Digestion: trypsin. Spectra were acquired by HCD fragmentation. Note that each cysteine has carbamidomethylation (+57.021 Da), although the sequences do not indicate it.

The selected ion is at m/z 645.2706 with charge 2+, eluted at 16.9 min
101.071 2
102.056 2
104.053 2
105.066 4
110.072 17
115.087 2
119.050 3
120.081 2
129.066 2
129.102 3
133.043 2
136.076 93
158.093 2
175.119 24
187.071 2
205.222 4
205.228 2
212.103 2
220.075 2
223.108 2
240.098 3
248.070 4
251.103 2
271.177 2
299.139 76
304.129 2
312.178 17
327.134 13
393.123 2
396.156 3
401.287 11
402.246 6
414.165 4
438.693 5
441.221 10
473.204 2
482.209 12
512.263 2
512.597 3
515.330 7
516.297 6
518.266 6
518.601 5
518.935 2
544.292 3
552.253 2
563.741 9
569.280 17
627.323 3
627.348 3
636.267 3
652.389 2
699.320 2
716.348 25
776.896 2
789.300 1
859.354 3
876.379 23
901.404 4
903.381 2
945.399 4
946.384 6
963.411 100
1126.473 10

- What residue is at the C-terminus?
  It is arginine (R).

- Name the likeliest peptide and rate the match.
  YYSCFQEHR [confident]

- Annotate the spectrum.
  175.119 (y1) | 312.178 (y2) | 441.221 (y3) | 569.280 (y4) | 716.348 (y5) | 876.379 (y6) | 438.693 (y6++) | 963.411 (y7) | 482.209 (y7++) | 1126.473 (y8) | 563.741 (y8++) | 327.134 (b2) | 414.165 (b3) | 158.093 (y1-NH3) | 552.253 (y4-NH3) | 699.320 (y5-NH3) | 859.354 (y6-NH3) | 945.399 (y7-H2O) | 946.384 (y7-NH3) | 473.204 (y7-H2O++) | 396.156 (b3-H2O) | 299.139 (a2) | 636.267 (precursor-H2O++) | 220.075 (int SC-CO) | 223.108 (int YS-CO) | 248.070 (int SC) | 251.103 (int YS) | 101.071 (imm(Q)) | 102.056 (imm(E)) | 110.072 (imm(H)) | 120.081 (imm(F)) | 133.043 (imm(C(cam))) | 136.076 (imm(Y))

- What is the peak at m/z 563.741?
  The peak at m/z 563.741 is y8++: the last 8 residues (YSCFQEHR), charge 2+.

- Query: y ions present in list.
  y1, y2, y3, y4, y5, y6, y7 and y8.